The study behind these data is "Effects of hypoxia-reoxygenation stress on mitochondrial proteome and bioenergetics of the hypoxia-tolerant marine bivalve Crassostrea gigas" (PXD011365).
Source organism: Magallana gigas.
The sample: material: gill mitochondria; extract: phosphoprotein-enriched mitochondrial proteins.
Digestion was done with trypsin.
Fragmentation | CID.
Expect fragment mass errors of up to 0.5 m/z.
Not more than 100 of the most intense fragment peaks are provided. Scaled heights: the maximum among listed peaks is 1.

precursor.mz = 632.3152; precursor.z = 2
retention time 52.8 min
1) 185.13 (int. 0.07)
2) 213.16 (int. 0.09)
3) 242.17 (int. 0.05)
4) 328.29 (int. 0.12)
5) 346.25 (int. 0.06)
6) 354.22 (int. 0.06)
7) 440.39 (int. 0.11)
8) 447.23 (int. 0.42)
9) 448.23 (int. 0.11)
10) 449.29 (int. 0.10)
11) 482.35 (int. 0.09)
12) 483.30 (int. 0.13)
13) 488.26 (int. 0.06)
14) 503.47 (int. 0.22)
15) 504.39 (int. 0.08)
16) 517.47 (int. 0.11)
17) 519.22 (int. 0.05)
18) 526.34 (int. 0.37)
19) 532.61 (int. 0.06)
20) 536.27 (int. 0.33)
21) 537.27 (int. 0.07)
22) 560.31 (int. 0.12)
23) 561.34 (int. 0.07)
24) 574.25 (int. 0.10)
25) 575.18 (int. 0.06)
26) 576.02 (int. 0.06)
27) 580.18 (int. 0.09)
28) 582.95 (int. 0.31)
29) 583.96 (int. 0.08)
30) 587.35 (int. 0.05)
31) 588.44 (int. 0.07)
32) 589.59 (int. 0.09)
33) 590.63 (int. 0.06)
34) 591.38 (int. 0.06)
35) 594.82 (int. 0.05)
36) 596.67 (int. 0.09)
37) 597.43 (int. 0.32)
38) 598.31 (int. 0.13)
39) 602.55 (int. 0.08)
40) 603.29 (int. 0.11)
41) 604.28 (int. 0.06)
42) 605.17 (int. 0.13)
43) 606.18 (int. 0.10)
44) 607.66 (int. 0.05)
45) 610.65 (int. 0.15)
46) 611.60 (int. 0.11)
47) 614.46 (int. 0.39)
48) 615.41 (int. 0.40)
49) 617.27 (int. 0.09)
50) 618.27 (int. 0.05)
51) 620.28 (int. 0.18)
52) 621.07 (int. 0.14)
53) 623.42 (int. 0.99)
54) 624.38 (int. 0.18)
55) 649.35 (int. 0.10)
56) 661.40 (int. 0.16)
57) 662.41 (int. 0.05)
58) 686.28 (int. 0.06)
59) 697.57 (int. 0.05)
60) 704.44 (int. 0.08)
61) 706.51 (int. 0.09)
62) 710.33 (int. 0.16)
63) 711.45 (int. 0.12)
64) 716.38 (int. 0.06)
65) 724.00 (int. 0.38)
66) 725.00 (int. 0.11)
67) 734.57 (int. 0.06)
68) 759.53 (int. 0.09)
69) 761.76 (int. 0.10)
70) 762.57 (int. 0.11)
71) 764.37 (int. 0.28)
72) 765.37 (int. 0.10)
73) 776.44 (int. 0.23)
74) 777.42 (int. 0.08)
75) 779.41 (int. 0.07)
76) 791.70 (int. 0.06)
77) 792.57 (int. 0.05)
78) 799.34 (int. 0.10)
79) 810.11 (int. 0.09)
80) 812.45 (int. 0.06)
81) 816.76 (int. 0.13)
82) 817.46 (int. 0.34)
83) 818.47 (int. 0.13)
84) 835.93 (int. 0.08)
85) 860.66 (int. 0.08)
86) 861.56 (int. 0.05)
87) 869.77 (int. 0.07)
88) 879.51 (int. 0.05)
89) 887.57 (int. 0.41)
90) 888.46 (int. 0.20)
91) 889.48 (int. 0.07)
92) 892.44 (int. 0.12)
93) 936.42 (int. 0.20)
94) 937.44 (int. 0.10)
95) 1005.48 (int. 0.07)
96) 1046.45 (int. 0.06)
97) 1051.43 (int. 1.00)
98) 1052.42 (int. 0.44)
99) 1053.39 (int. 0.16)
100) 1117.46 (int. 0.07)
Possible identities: {"VLDC[+57.0215]DTITQAK": "confident"}
Modified residues: carbamidomethylation on C4
Elemental formula: C52H90N14O20S
Calculated monoisotopic mass: 1262.6177 Da
Precursor error: -1.4 ppm
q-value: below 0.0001
Protein match: IPT/TIG domain-containing protein (A0A8W8LRI4)
Species: Magallana gigas
Annotated peaks: a2+ at 185.13 | b2+ at 213.16 | y3+ at 346.25 | y4+ at 447.23 | y4+ M+1 at 448.23 | b4+ at 488.26 | y9++ at 526.34 | y5+ at 560.31 | y10++ at 582.95 | b5+ at 603.29 | b5+ M+1 at 604.28 | precursor-H2O++ at 623.42 | y6+ at 661.40 | y6+ M+1 at 662.41 | b6-H2O+ at 686.28 | y7+ at 776.44 | y7+ M+1 at 777.42 | b7-H2O+ at 799.34 | b7+ at 817.46 | b7+ M+1 at 818.47 | y8+ at 936.42 | y8+ M+1 at 937.44 | b9+ at 1046.45 | y9+ at 1051.43 | y9+ M+1 at 1052.42 | b10+ at 1117.46